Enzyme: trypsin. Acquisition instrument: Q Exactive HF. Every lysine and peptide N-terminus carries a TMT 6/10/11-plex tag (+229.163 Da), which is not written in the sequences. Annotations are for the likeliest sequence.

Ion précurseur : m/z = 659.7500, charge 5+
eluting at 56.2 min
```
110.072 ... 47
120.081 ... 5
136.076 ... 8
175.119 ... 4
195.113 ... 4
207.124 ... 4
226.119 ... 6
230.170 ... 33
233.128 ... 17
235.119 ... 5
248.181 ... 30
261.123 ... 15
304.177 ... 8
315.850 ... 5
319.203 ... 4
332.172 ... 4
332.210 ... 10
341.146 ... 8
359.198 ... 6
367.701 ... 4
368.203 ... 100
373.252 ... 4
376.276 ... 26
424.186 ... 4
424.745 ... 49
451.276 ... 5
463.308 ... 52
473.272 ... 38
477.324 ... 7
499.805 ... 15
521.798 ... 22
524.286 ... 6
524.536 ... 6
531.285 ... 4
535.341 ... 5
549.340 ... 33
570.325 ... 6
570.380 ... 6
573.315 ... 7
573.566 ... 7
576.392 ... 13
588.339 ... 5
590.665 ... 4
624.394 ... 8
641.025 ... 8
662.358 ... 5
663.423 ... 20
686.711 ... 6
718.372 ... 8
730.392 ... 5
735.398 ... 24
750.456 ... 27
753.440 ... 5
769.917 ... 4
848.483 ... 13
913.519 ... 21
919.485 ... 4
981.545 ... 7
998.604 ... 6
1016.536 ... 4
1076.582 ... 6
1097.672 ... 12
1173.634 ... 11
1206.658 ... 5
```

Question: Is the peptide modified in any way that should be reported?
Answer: Yes, it carries oxidation on M10.

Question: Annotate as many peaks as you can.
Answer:
mz,ion
110.072,imm H
120.081,imm F
136.076,imm Y
195.113,int PP
207.124,int HP-CO
230.170,whole tag
233.128,int PY-CO
235.119,int HP
261.123,int PY
359.198,b4-H2O^2
368.203,b4^2
376.276,y1
424.186,int PYY
424.745,b5^2
463.308,y2
473.272,b6^2
521.798,b7^2
570.325,b8^2
576.392,y3
662.358,b13^3
663.423,y4
718.372,b4-NH3
735.398,b4
750.456,y5
848.483,b5
913.519,y6
1076.582,y7
1173.634,y8

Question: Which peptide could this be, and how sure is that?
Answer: RSFDIPPPPM[Oxidation]DEKHPYYSSISK
Confidence: confident

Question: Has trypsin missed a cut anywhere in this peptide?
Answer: Yes, 2; the enzyme did not cut after R1 and K13.